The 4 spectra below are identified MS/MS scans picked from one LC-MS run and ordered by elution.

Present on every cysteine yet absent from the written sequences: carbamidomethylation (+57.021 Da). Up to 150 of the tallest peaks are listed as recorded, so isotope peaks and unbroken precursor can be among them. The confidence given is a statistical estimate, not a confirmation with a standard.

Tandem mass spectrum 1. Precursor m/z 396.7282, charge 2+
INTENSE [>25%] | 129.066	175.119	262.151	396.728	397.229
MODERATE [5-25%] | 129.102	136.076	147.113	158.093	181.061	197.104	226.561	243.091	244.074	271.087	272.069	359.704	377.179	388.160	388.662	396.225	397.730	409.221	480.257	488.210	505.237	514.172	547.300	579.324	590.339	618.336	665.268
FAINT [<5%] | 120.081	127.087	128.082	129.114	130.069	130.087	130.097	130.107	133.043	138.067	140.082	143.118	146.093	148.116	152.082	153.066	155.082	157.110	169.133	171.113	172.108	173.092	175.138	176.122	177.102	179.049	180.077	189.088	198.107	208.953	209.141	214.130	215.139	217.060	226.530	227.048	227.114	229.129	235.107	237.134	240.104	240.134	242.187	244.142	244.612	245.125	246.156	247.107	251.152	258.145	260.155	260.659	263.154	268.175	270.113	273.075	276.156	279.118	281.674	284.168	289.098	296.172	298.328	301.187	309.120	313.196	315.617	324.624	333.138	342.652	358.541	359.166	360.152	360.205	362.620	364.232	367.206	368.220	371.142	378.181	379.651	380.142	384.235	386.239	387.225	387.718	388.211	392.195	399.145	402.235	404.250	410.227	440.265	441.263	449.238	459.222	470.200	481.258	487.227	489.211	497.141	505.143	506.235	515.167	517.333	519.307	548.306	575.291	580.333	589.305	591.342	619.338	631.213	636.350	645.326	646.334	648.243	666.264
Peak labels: y1 = 175.119 | y2 = 246.156 | y3 = 409.221 | y4 = 480.257 | y5 = 579.324 | y6++ = 368.220 | b2 = 214.130 | b3 = 313.196 | b4 = 384.235 | b5 = 547.300 | b6 = 618.336 | y1-H2O = 157.110 | y1-NH3 = 158.093 | y2-NH3 = 229.129 | y3-NH3 = 392.195 | y6-NH3++ = 359.704 | b2-NH3 = 197.104 | b3-NH3 = 296.172 | b4-NH3 = 367.206 | a5 = 519.307 | a6 = 590.339 | p-H2O++ = 387.718 | p-NH3++ = 388.211 | p++ = 396.728 | immonium R = 129.114 | immonium Y = 136.076 | y1 isotope = 176.122 | b2-NH3 isotope = 198.107 | y6-NH3++ isotope = 360.205 | p++ isotope = 397.229 | p++ 2nd isotope = 397.730 | y3 isotope = 410.227 | y4 isotope = 481.258 | b5 isotope = 548.306 | y5 isotope = 580.333 | a6 isotope = 591.342 | b6 isotope = 619.338
Suggested sequence: GRVAYAR
Conf.: confident
Chemical formula: C34H57N13O9; Backbone bonds with an ion: 6 of 6; Termini: one end was not made by the enzyme; Order taken from the database: none

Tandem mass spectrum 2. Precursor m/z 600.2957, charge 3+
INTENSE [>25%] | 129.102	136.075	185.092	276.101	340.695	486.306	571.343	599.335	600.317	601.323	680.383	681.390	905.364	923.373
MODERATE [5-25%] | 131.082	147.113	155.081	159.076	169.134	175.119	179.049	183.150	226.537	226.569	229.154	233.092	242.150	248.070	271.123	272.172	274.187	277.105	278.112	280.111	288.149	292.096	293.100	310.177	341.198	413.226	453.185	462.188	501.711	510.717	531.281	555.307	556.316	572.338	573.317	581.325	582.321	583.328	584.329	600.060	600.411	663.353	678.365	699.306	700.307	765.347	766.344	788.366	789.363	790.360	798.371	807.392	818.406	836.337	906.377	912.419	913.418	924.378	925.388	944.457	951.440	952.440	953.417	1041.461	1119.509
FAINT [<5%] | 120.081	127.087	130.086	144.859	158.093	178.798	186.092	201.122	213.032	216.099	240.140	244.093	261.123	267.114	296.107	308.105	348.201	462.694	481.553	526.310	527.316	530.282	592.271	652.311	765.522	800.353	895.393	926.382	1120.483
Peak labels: y1 = 175.119 | y3 = 413.226 | y4 = 526.310 | y5 = 583.328 | y6 = 680.383 | y6++ = 340.695 | b3 = 348.201 | b5 = 592.271 | b7 = 836.337 | b8 = 923.373 | b8++ = 462.188 | b9++ = 510.717 | b10 = 1119.509 | y1-NH3 = 158.093 | y6-NH3 = 663.353 | y10-NH3++ = 531.281 | b8-H2O = 905.364 | b8-H2O++ = 453.185 | b9-H2O++ = 501.711 | a2 = 183.150 | y6++ isotope = 341.198 | y5 isotope = 584.329 | y6 isotope = 681.390 | b8 isotope = 924.378 | b8 2nd isotope = 925.388
Suggested sequence: PLHEDEDSPVPGLTHR
Conf.: confident
Chemical formula: C77H119N23O27; Backbone bonds with an ion: 10 of 15; Termini: one end was not made by the enzyme; Order taken from the database: P1-H3, E4-D5, E6-D7, T14-H15

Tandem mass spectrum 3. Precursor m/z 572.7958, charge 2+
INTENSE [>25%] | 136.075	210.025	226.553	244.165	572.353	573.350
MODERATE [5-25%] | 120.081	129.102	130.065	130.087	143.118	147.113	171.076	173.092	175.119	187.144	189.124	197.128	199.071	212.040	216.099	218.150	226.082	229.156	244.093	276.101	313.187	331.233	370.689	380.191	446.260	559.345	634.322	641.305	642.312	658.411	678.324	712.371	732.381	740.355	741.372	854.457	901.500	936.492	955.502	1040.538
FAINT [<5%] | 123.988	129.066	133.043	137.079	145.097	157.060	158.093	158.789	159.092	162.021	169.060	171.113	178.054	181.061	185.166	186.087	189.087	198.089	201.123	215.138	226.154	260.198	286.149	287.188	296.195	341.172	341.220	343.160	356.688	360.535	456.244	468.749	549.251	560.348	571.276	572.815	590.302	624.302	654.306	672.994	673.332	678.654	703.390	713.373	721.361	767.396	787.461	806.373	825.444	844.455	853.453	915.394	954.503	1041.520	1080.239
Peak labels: y1 = 147.113 | y2 = 218.150 | y3 = 331.233 | y4 = 446.260 | y5 = 559.345 | y6 = 658.411 | y7 = 787.461 | y8 = 901.500 | b2 = 244.093 | y1-H2O = 129.102 | y1-NH3 = 130.087 | y2-NH3 = 201.123 | b2-H2O = 226.082 | a2 = 216.099 | y5 isotope = 560.348
Suggested sequence: NENEVLDIAK
Conf.: confident
Chemical formula: C48H81N13O19; Backbone bonds with an ion: 8 of 9; Termini: one end was not made by the enzyme; Order taken from the database: N1-E2

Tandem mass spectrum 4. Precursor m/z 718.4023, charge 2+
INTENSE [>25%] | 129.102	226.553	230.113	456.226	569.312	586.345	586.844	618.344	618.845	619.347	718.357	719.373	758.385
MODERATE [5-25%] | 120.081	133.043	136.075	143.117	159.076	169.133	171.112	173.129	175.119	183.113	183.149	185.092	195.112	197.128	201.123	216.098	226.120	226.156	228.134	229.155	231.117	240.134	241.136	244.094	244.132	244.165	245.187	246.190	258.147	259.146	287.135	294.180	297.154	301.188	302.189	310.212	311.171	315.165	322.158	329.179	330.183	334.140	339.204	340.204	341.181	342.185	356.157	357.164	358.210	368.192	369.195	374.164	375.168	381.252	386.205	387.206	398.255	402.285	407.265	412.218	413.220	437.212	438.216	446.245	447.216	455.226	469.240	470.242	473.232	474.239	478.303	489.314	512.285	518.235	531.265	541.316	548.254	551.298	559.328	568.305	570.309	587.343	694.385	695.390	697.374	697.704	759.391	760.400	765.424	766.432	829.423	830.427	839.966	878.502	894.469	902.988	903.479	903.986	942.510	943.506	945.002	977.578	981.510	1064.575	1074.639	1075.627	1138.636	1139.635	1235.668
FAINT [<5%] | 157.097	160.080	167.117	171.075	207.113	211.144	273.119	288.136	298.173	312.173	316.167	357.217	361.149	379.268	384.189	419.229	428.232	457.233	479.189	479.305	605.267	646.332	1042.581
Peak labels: y1 = 175.119 | y2 = 322.158 | y4 = 548.254 | y6 = 758.385 | y7 = 829.423 | y8 = 942.510 | y10 = 1138.636 | y11++ = 618.344 | b2 = 201.123 | b3 = 298.173 | y6-CH4SO = 694.385 | y7-CH4SO = 765.424 | y9-CH4SO = 977.578 | y9-H2O++ = 512.285 | y11-CH4SO++ = 586.345 | b2-H2O = 183.113 | a2 = 173.129 | y11-CH4SO++ isotope = 586.844 | y11-CH4SO++ 2nd isotope = 587.343 | y11++ isotope = 618.845 | y11++ 2nd isotope = 619.347 | y6-CH4SO isotope = 695.390 | y6 isotope = 759.391 | y6 2nd isotope = 760.400 | y7-CH4SO isotope = 766.432 | y7 isotope = 830.427 | y8 isotope = 943.506 | y10 isotope = 1139.635
Suggested sequence: TVPPVIAPLPEM[+15.9949]R
Conf.: confident
Chemical formula: C65H110N16O18S; Backbone bonds with an ion: 8 of 12; Termini: one end was not made by the enzyme; Order taken from the database: T1-V2, P4-V5, P8-L9, P10-E11

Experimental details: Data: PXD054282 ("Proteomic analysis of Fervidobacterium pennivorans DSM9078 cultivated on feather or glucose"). Source organism: Fervidobacterium pennivorans DSM 9078. Sample conditions: strain: DSM 9078; genome: CP003260. Proteolysis was carried out with trypsin. MS used: Orbitrap Exploris 480.